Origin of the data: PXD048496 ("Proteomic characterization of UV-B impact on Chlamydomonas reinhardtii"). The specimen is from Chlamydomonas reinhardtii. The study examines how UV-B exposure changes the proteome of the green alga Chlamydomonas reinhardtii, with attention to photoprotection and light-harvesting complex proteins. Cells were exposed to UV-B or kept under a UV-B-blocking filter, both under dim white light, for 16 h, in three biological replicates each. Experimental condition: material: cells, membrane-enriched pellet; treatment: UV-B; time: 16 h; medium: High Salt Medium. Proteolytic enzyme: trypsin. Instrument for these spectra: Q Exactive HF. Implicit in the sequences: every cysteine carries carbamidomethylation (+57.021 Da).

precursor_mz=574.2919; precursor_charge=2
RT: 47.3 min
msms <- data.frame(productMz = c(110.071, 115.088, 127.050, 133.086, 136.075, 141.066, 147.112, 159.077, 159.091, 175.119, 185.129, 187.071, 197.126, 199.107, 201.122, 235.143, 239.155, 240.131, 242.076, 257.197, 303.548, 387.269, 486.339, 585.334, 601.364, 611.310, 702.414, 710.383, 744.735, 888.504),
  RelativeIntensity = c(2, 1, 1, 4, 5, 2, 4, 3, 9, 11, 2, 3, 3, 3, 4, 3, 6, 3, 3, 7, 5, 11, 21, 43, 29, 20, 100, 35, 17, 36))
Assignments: [(175.119, "y1 +R"), (387.269, "y3 +VL"), (486.339, "y4 +V"), (601.364, "y5 +D"), (702.414, "y6 +T"), (888.504, "y7 +W"), (127.050, "b2-H2O"), (242.076, "b3-H2O"), (159.091, "immonium W")]
Sequence: GSDWTDVVLR (0.99)
Formula: C50H78N14O17
Theoretical neutral mass: 1146.5669 Da
Precursor error: +2.0 ppm
Share of listed intensity explained: 56%
Bonds covered: 6 of 9
Residues the ladder does not order: G1-D3, V8-L9